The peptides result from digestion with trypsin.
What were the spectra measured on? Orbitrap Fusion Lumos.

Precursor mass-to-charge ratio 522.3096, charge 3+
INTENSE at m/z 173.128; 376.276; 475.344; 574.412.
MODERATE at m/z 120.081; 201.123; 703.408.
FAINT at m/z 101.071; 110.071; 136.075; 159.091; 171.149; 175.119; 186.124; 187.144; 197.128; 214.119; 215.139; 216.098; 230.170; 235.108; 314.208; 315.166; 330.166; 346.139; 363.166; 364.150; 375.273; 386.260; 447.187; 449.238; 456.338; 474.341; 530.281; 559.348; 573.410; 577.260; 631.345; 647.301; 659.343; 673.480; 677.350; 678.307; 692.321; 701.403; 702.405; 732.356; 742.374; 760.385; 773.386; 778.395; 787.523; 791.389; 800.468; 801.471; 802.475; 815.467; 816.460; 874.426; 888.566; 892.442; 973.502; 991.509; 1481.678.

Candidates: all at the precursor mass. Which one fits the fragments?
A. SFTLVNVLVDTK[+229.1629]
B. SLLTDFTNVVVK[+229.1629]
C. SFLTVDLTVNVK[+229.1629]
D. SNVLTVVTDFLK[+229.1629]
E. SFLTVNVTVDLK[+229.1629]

B
b and y ions matched to peaks: 3 for A, 13 for B, 4 for C, 1 for D and 3 for E.

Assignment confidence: almost certain
Peak labels: 120.081 is imm F; 173.128 is a2; 186.124 is NV-CO internal; 187.144 is LT-CO internal; 197.128 is LT-H2O internal; 201.123 is b2; 214.119 is NV internal; 215.139 is LT internal; 216.098 is TN internal; 230.170 is intact tag; 314.208 is b3; 315.166 is TNV internal; 330.166 is LTD internal; 346.139 is TDF-H2O internal; 363.166 is FTN internal; 364.150 is TDF internal; 376.276 is y1; 475.344 is y2; 530.281 is b5; 574.412 is y3; 659.343 is b6-H2O; 673.480 is y4; 677.350 is b6; 760.385 is b7-H2O; 778.395 is b7; 787.523 is y5; 874.426 is b8-H2O; 888.566 is y6; 892.442 is b8; 973.502 is b9-H2O; 991.509 is b9